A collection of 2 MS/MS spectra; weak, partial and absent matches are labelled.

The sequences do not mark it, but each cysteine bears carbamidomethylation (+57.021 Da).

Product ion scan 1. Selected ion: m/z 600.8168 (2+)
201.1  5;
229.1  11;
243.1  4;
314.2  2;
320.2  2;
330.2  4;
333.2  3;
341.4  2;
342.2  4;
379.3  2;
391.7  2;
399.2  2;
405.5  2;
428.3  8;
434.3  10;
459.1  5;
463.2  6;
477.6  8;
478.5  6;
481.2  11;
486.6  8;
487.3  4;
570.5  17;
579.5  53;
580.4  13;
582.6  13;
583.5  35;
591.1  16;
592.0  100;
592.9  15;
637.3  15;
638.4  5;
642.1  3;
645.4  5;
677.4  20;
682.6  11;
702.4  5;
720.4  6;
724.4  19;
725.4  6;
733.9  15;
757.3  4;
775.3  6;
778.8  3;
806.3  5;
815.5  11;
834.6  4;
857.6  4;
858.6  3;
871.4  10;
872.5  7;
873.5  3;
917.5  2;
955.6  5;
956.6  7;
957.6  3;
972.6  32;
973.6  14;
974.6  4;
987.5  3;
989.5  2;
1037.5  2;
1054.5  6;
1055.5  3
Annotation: 201.1 [a2] | 229.1 [b2] | 330.2 [b3] | 459.1 [b4-H2O] | 481.2 [y3] | 592.0 [precursor-H2O²⁺] | 637.3 [y5] | 638.4 [y5 iso1] | 702.4 [b7-H2O] | 720.4 [b7] | 724.4 [y6] | 725.4 [y6 iso1] | 871.4 [y7] | 955.6 [y8-NH3] | 972.6 [y8] | 973.6 [y8 iso1] | 1037.5 [b9-NH3] | 1054.5 [b9] | 1055.5 [b9 iso1]
What it could be:
- VETFSGVYK(+43.01)K - highly likely, 90%
Modifications: carbamylation on K9 | Share of listed intensity explained: 42% | Bonds covered: 6 of 9 | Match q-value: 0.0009

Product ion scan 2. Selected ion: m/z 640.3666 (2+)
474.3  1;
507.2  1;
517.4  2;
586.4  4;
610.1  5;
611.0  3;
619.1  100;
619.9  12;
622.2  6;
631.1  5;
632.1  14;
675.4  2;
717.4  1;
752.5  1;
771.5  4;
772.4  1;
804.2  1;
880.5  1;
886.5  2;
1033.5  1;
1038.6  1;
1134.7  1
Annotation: nothing assigned
What it could be:
- K(+43.01)IDKYTEVLK - less likely, 20%
- KIDK(+43.01)YTEVLK - less likely, 5%
- KIDKYTEVLK(+43.01) - less likely, 5%

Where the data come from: Species listed for the study: Homo sapiens and Mus musculus. Digestion protease: trypsin. The fragment scans are low resolution (about ±0.5 m/z).